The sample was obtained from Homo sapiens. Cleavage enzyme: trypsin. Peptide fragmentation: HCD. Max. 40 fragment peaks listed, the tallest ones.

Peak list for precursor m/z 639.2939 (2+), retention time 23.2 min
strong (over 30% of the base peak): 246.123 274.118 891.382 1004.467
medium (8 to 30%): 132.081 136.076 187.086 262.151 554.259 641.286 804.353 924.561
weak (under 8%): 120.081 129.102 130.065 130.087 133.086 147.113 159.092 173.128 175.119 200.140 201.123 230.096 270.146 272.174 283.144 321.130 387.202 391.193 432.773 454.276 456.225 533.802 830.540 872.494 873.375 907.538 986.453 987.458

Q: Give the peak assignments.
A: y1 +R at 175.119; y2 +S at 262.151; y3 +Q[+0.9840] at 391.193; y4 +Y at 554.259; y5 +S at 641.286; y6 +Y at 804.353; y7 +S at 891.382; y8 +L at 1004.467; b2 +SW at 274.118; b3 +L at 387.202; y7-18 at 873.375; y8-18 at 986.453; b4-18 at 456.225; a2 at 246.123; internal-LS-28 at 173.128; internal-LS at 201.123; Imm-Y at 136.076; Imm-W at 159.092

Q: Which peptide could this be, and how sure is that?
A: SWLSYSYQ[+0.9840]SR
Confidence: firm